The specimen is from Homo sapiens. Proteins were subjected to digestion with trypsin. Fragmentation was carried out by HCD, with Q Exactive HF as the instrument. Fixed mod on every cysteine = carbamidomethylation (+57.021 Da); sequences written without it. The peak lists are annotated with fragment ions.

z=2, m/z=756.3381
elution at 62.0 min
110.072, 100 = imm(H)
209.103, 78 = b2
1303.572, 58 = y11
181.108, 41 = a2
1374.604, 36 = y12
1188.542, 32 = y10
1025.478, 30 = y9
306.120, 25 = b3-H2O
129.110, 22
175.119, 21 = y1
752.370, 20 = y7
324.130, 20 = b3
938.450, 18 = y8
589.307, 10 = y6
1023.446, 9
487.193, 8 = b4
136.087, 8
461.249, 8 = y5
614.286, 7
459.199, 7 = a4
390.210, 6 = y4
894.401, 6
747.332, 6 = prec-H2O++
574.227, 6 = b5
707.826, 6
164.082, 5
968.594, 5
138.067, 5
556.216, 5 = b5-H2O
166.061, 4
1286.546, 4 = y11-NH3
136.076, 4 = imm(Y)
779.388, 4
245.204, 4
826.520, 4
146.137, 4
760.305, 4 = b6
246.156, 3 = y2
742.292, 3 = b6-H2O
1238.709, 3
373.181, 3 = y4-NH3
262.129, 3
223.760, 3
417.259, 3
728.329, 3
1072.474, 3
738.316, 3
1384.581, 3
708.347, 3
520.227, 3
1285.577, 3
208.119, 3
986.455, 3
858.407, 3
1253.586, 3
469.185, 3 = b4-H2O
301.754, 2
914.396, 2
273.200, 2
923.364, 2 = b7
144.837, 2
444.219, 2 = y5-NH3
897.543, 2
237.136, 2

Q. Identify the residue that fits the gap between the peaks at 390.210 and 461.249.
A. Spacing 71.039 -> alanine (A), residue mass 71.037.

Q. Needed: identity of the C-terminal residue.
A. Arginine, symbol R.

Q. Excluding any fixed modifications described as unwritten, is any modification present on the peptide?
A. No modification to report.

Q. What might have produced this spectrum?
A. HADYSWYQAGSAR
Assignment confidence: 99%
Close rivals: nothing close

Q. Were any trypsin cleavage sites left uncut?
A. No, none.

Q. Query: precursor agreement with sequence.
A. Taking 756.3367 as the calculated m/z, the error equals +1.8 ppm.